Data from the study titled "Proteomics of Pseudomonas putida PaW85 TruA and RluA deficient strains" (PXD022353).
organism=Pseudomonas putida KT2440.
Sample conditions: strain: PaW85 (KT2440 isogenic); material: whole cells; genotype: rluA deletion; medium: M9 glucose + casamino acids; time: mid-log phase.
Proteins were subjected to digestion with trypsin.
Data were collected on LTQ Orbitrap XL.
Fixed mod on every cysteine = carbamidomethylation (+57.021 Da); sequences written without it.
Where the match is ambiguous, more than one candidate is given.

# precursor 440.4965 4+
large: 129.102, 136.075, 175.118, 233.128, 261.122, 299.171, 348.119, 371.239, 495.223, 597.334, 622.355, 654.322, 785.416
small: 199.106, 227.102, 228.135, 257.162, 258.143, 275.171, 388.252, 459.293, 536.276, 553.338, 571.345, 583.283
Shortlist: {"KLVETLDSYIPEPVR": "90%"}
PTMs: none
Molecular formula: C80H131N19O25
Calculated mass: 1757.9564 Da
Intensity explained: 49%
Cleavages seen: 4 of 14
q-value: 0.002
Species: Pseudomonas putida
Residues the ladder does not order: K1-T5, L6-I10, P11-E12, P13-V14
Assignments: imm Y = 136.075 | y1 = 175.118 | int(PE-CO) = 199.106 | int(PE) = 227.102 | y2-NH3 = 257.162 | y5 2+ = 299.171 | y3 = 371.239 | b5-H2O = 553.338 | b5 = 571.345 | y5 = 597.334